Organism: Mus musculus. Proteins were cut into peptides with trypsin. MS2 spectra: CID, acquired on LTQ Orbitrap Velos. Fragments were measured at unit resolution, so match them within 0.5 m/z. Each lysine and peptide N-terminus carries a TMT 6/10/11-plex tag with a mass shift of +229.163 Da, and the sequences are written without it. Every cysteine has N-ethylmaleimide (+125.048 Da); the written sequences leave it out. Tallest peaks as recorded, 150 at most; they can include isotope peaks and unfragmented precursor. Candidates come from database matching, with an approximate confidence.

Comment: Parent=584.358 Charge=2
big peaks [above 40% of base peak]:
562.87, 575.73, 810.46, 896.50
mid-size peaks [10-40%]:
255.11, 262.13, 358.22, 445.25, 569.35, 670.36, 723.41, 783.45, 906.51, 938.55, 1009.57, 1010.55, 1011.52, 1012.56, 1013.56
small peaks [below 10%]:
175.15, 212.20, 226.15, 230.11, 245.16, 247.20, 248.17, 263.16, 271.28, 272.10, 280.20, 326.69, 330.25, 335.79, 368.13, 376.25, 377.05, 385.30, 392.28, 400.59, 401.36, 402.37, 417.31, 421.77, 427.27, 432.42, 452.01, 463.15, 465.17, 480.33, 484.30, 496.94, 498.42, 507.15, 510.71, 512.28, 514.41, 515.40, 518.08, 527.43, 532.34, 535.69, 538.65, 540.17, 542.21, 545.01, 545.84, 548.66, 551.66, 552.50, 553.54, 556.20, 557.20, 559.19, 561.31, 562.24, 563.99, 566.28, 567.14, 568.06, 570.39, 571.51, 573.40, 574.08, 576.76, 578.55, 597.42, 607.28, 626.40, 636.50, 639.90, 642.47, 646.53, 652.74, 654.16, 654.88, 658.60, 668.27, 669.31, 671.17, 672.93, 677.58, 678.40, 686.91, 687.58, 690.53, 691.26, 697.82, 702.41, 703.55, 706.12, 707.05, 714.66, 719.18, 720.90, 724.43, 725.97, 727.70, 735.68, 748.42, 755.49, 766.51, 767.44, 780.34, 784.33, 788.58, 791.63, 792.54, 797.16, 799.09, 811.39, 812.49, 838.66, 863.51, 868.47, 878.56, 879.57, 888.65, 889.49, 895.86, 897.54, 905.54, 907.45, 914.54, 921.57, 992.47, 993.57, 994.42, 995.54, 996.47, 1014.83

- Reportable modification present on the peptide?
  No modification to report.

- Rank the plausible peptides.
  QSPQLLPR, probability 0.99

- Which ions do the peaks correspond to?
  175.15 is y1 | 272.10 is y2 | 385.30 is y3 | 498.42 is y4 | 626.40 is y5 | 723.41 is y6 | 810.46 is y7 | 358.22 is b1 | 445.25 is b2 | 670.36 is b4 | 783.45 is b5 | 896.50 is b6 | 993.57 is b7 | 255.11 is y2-NH3 | 368.13 is y3-NH3 | 792.54 is y7-H2O | 330.25 is a1 | 417.31 is a2 | 755.49 is a5 | 575.73 is precursor-H2O^2 | 671.17 is b4 isotope | 724.43 is y6 isotope | 784.33 is b5 isotope | 811.39 is y7 isotope | 897.54 is b6 isotope | 994.42 is b7 isotope

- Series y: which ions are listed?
  y1, y2, y3, y4, y5, y6 and y7.

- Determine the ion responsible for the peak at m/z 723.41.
  The peak at m/z 723.41 is assigned to y6, which represents the last 6 residues (PQLLPR), charge 1+.

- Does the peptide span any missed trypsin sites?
  It has none.

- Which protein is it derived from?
  Metaxin (Mtx3, D3YTP3), residues 283 to 290.